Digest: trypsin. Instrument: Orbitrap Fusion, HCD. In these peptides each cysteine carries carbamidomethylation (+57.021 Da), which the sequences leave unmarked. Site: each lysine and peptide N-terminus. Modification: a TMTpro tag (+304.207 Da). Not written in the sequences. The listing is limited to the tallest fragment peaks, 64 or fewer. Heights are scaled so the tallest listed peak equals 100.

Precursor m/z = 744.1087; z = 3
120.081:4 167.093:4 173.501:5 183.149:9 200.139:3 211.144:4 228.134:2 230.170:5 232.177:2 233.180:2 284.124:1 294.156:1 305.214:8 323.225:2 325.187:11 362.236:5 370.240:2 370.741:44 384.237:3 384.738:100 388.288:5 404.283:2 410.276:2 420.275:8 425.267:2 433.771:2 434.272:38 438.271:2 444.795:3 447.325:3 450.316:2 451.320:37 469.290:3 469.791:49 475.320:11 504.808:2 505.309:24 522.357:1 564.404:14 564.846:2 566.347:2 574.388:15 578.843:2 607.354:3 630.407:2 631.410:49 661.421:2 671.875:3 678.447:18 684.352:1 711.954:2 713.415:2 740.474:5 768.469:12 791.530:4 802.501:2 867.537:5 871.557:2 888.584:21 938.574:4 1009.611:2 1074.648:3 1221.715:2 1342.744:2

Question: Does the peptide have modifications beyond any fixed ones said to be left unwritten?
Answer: Modifications to report: none.

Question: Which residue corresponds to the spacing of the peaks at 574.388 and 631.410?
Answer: The separation is 57.022, consistent with glycine (G) at residue mass 57.021.

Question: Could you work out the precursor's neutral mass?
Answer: With 1.00728 as the proton mass, (m/z − 1.00728) × 3 = 2229.304 Da.

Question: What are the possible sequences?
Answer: GIVGHVAAFGEPLNIK
Match probability: 0.99

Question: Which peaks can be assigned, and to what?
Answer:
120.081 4 F immonium
167.093 4 ?
173.501 5 ?
183.149 9 int. PL-CO
200.139 3 int. LN-CO
211.144 4 int. PL
228.134 2 int. LN
230.170 5 ?
232.177 2 ?
233.180 2 ?
284.124 1 int. GEP
294.156 1 int. VGH
305.214 8 cleaved tag
323.225 2 ?
325.187 11 int. PLN
362.236 5 b1
370.240 2 ?
370.741 44 ?
384.237 3 ?
384.738 100 b5²⁺
388.288 5 ?
404.283 2 ?
410.276 2 ?
420.275 8 ?
425.267 2 b6-H2O²⁺
433.771 2 ?
434.272 38 b6²⁺
438.271 2 int. PLNI
444.795 3 y5²⁺
447.325 3 a2
450.316 2 ?
451.320 37 y1
469.290 3 ?
469.791 49 b7²⁺
475.320 11 b2
504.808 2 ?
505.309 24 b8²⁺
522.357 1 ?
564.404 14 y2
564.846 2 ?
566.347 2 ?
574.388 15 b3
578.843 2 b9²⁺
607.354 3 b10²⁺
630.407 2 ?
631.410 49 b4
661.421 2 y3-NH3
671.875 3 b11²⁺
678.447 18 y3
684.352 1 ?
711.954 2 ?
713.415 2 ?
740.474 5 a5
768.469 12 b5
791.530 4 y4
802.501 2 ?
867.537 5 b6
871.557 2 y5-NH3
888.584 21 y5
938.574 4 b7
1009.611 2 b8
1074.648 3 y7
1221.715 2 y8
1342.744 2 b11

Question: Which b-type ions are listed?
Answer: b1, b2, b3, b4, b5, b6, b7, b8, b9, b10 and b11.